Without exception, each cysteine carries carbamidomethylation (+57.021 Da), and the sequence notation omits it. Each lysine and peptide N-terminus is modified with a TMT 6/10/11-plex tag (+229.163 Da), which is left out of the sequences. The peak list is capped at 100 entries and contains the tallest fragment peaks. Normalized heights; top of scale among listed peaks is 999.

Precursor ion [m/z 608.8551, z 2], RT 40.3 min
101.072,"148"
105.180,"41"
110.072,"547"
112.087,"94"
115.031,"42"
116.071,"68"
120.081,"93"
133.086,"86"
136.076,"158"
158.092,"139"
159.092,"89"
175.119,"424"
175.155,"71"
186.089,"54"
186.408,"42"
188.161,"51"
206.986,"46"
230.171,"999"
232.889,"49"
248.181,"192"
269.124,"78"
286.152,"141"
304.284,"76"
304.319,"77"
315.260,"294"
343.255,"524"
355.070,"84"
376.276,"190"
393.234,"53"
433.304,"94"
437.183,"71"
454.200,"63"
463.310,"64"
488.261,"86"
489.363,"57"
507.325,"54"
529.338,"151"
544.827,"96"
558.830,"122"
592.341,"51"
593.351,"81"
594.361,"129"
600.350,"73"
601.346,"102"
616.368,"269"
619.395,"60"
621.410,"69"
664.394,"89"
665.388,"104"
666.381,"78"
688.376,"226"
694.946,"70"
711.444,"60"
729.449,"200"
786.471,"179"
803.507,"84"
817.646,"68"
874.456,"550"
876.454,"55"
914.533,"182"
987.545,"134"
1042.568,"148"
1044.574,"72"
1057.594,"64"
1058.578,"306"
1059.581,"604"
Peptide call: LWSLGQQR
Confidence: high
Modified residues: only the fixed ones | Precursor error: +2.4 ppm | Cleavages seen: 7 of 7 | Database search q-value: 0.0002 | Protein match: WD repeat-containing protein 48 (Wdr48, A6I3Y0) | Organism: Rattus norvegicus | Observed mass: 1215.696 Da
Identified fragments:
m/z 101.072: immonium Q
m/z 112.087: immonium R-NH3
m/z 158.092: y1-NH3+
m/z 159.092: immonium W
m/z 175.119: y1+
m/z 230.171: cleaved tag
m/z 286.152: y2-NH3+
m/z 315.260: a1+
m/z 343.255: b1+
m/z 488.261: y4+
m/z 529.338: b2+
m/z 600.350: precursor-NH3++
m/z 601.346: y5+
m/z 616.368: b3+
m/z 688.376: y6+
m/z 711.444: b4-H2O+
m/z 729.449: b4+
m/z 786.471: b5+
m/z 874.456: y7+
m/z 914.533: b6+

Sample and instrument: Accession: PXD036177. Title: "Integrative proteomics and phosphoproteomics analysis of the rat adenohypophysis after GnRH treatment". Sample: Rattus norvegicus. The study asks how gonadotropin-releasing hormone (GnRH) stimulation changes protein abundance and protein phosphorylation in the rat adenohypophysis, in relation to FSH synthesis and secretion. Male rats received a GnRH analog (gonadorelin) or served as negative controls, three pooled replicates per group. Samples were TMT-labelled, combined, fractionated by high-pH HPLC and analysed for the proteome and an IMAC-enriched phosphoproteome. Sample details: material: adenohypophysis; multiplexed conditions: negative control and GnRH (gonadorelin) treated. The protease used was trypsin. The fragmentation method was HCD, and the measurements were made on Q Exactive HF.